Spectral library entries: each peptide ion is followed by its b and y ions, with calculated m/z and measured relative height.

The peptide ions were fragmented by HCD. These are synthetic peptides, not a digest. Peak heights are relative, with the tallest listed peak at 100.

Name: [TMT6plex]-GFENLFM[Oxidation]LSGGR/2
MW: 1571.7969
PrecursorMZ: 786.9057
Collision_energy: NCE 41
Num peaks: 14
175.1190 27 y1
232.1404 5 y2
287.1917 29 b1
289.1619 18 y3
376.1939 14 y4
434.2601 20 b2
489.2780 17 y5
563.3027 35 b3
636.3134 1 y6
677.3456 100 b4
783.3818 1 y7
790.4297 67 b5
937.4981 32 b6
1084.5334 1 b7

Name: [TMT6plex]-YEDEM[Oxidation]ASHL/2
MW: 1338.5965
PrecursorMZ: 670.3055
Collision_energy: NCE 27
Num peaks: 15
269.1608 63 y2
356.1928 19 y3
393.2336 3 b1
427.2299 7 y4
522.2761 3 b2
574.2654 4 y5
604.7582 100 b8 2+
637.3031 29 b3
703.3079 15 y6
766.3456 10 b4
818.3349 2 y7
913.3810 6 b5
947.3775 1 y8
984.4182 13 b6
1071.4502 39 b7

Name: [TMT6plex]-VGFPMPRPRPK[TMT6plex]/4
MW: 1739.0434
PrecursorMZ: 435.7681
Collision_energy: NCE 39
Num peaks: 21
237.1679 2 y2 2+
327.2169 7 y6 3+
329.2386 8 b1
363.7448 11 y4 2+
376.2757 9 y1
386.2601 53 b2
403.2480 9 y8 3+
423.2480 4 b9 3+
452.2708 1 y9 3+
471.2780 8 y10 3+
473.3285 18 y2
490.3218 11 y6 2+
507.7914 2 b7 2+
533.3285 100 b3
555.8420 3 y7 2+
604.3684 23 y8 2+
630.3813 2 b4
677.9026 3 y9 2+
706.4133 20 y10 2+
726.4824 3 y4
761.4218 3 b5

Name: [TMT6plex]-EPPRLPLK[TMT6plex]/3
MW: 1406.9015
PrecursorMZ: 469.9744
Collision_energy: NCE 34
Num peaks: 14
293.7099 34 y3 2+
350.2520 4 y4 2+
355.2133 76 b4 2+
359.2128 60 b1
376.2757 30 y1
411.7554 11 b5 2+
428.3025 3 y5 2+
456.2656 15 b2
460.2818 1 b6 2+
476.8289 4 y6 2+
489.3598 15 y2
525.3553 100 y7 2+
586.4125 42 y3
699.4966 11 y4

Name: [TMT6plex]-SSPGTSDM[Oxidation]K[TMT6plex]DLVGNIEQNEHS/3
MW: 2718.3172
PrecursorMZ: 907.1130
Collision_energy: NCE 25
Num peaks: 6
243.1088 50 y2
740.8713 50 b10 2+
846.9476 100 b12 2+
929.9620 50 y14 2+
1239.1151 50 b19 2+
1239.5964 50 y11

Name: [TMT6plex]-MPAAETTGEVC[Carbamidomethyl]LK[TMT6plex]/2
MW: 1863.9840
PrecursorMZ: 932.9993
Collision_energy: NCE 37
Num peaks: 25
361.2107 100 b1
376.2757 44 y1
458.2635 7 b2
489.3598 21 y2
529.3006 17 b3
600.3377 13 b4
649.3904 42 y3
729.3802 20 b5
748.4589 25 y4
752.8976 3 y12 2+
830.4280 8 b6
877.5015 7 y5
931.4756 4 b7
934.5229 22 y6
988.4971 4 b8
1035.5706 15 y7
1117.5397 15 b9
1136.6183 16 y8
1216.6082 6 b10
1265.6609 7 y9
1336.6980 8 y10
1376.6388 4 b11
1407.7351 4 y11
1489.7228 2 b12
1504.7878 30 y12

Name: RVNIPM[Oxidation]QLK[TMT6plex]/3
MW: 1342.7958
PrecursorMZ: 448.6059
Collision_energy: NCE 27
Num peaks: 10
290.6819 11 b5 2+
364.1996 10 b6 2+
370.2197 11 b3
376.2757 100 y1
431.2569 29 y5 2+
483.3038 70 b4
489.3598 36 y2
617.4184 25 y3
727.3920 9 b6
855.4506 10 b7

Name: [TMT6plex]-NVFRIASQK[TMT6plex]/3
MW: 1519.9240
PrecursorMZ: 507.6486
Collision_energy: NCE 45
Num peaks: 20
344.2131 78 b1
373.7292 18 b4 2+
376.2757 56 y1
430.2712 2 b5 2+
443.2816 100 b2
465.7898 2 b6 2+
466.2979 3 y6 2+
504.3343 18 y2
509.3058 3 b7 2+
539.8322 3 y7 2+
573.3351 6 b8 2+
589.3664 12 y8 2+
590.3500 36 b3
591.3663 48 y3
662.4034 38 y4
746.4510 3 b4
775.4875 15 y5
930.5723 1 b6
1017.6043 1 b7
1145.6628 2 b8

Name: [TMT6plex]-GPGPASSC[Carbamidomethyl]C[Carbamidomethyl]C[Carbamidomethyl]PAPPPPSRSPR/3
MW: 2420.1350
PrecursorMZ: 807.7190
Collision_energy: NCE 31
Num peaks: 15
175.1190 16 y1
272.1717 20 y2
287.1917 31 b1
359.2037 9 y3
398.7249 22 y7 2+
441.2659 19 b3
447.2512 36 y8 2+
495.7776 100 y9 2+
579.8226 15 y11 2+
609.3558 39 b5
659.8379 6 y12 2+
696.3878 35 b6
699.3896 5 y6
783.4199 32 b7
796.4424 20 y7

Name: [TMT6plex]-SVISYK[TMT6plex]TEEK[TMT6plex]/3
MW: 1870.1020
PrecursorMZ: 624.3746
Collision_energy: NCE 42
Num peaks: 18
317.2022 100 b1
376.2757 96 y1
416.2707 89 b2
505.3183 44 y2
529.3547 58 b3
568.8576 18 b6 2+
616.3867 43 b4
619.3815 7 b7 2+
628.3685 13 y6 2+
634.3609 28 y3
671.8846 32 y7 2+
683.9028 15 b8 2+
728.4266 26 y8 2+
735.4086 56 y4
748.4241 11 b9 2+
777.9608 15 y9 2+
779.4501 23 b5
1342.7618 9 y7

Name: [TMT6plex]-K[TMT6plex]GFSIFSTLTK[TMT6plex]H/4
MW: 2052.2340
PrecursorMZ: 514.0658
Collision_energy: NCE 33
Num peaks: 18
156.0768 100 y1
257.1710 9 y2 2+
307.6948 21 y3 2+
364.2368 9 y4 2+
414.7607 6 y5 2+
439.7787 18 b4 2+
458.2767 3 y6 2+
496.3207 59 b5 2+
513.3347 32 y2
569.8549 35 b6 2+
613.3709 38 b7 2+
614.3823 41 y3
633.3954 76 b11 3+
663.8947 41 b8 2+
720.4368 9 b9 2+
727.4664 6 y4
770.9606 6 b10 2+
828.5141 3 y5

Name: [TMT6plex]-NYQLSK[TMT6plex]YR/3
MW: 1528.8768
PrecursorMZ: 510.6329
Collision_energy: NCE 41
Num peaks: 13
175.1190 100 y1
338.1823 6 y2
344.2131 52 b1
507.2765 44 b2
593.8427 13 y7 2+
596.8582 15 b6 2+
635.3350 49 b3
678.3898 20 b7 2+
748.4191 19 b4
782.4722 7 y4
835.4511 10 b5
895.5563 8 y5
1023.6149 7 y6

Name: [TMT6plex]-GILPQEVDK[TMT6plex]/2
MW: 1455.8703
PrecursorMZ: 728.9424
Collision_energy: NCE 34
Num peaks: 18
287.1917 20 b1
376.2757 93 y1
400.2757 79 b2
472.7661 9 y6 2+
491.3027 16 y2
513.3598 100 b3
529.3082 4 y7 2+
590.3711 12 y3
610.4125 1 b4
719.4137 7 y4
738.4711 3 b5
847.4723 3 y5
867.5137 6 b6
944.5250 47 y6
966.5822 3 b7
1057.6091 9 y7
1081.6091 14 b8
1170.6931 2 y8

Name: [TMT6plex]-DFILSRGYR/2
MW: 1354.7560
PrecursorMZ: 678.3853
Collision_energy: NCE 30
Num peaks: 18
175.1190 19 y1
338.1823 1 y2
345.1971 33 b1
395.2037 9 y3
481.2870 3 b6 2+
492.2656 7 b2
506.2903 100 y8 2+
551.3049 1 y4
591.3295 11 b8 2+
605.3496 6 b3
638.3369 4 y5
718.4337 7 b4
751.4210 5 y6
805.4657 3 b5
864.5050 3 y7
961.5668 5 b6
1011.5734 20 y8
1181.6516 13 b8